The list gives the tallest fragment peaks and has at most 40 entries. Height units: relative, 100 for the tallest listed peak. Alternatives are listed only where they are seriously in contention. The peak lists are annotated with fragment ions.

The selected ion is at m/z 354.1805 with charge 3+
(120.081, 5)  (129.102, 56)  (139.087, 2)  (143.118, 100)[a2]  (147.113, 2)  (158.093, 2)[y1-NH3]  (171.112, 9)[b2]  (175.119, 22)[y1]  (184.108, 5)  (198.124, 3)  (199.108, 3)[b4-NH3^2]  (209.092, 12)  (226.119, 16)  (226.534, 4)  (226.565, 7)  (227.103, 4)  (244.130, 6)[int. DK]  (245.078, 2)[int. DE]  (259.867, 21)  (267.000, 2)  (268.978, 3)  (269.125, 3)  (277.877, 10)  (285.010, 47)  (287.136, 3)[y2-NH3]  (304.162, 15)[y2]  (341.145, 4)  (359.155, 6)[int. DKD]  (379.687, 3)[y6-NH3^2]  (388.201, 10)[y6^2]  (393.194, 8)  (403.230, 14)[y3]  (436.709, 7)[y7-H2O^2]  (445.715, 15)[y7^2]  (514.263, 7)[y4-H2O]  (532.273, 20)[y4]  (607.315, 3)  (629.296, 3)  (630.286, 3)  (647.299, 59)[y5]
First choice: GIDKDEVER
Est. probability: 99%
PTMs: none; Mass error: +0.0 ppm; Explained intensity: 58%; Bond coverage: 7 of 8; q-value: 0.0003; Measured neutral mass: 1059.520 Da

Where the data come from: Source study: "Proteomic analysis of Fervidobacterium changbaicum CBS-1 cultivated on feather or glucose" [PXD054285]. The sample comes from Fervidobacterium changbaicum. The sample: strain: CBS-1; genome: CP026721. Proteins were subjected to digestion with trypsin. The mass spectrometer used for acquisition was Orbitrap Exploris 480.